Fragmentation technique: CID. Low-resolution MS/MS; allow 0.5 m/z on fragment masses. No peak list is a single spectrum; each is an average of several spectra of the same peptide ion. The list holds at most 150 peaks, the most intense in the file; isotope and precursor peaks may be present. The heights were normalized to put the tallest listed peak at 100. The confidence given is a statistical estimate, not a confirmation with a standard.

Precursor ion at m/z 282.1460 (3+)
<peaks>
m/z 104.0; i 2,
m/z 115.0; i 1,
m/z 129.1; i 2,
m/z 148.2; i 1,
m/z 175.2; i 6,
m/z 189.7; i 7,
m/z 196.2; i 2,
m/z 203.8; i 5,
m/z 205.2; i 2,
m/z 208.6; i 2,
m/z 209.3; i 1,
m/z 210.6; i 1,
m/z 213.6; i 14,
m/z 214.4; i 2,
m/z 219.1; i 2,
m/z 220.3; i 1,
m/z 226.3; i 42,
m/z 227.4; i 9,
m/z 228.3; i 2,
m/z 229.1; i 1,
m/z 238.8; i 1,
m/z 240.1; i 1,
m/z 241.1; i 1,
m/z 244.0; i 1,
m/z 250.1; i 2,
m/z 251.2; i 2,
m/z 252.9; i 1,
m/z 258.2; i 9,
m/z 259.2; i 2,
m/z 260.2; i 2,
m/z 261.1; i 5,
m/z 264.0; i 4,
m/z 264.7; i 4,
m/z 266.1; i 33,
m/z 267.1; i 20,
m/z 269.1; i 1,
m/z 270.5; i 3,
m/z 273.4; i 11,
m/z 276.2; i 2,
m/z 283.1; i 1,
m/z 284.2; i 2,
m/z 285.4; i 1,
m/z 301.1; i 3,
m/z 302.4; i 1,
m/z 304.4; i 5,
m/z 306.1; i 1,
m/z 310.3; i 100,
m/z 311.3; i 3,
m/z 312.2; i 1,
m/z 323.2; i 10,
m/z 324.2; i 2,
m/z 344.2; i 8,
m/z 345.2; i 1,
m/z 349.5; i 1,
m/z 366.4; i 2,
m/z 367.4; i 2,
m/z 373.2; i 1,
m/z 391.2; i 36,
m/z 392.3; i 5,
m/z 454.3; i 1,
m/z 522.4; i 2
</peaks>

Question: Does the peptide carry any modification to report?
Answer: No reportable modification.

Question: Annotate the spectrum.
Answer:
- 104.0: immonium M
- 129.1: y1-H2O
- 226.3: b2
- 258.2: y2-H2O
- 310.3: y5++
- 323.2: b3
- 391.2: y3
- 392.3: y3 iso1

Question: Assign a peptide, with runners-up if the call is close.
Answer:
* KPPMDEK (0.95)

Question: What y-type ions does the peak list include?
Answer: y3 and y5.

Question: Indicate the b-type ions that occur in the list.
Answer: b2 and b3.

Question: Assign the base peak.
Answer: mz=310.3; ion=y5++; description=the last 5 residues (PMDEK), charge 2+

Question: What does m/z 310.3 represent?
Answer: Ion: y5++. m/z: 310.3. Corresponds to the last 5 residues (PMDEK), charge 2+.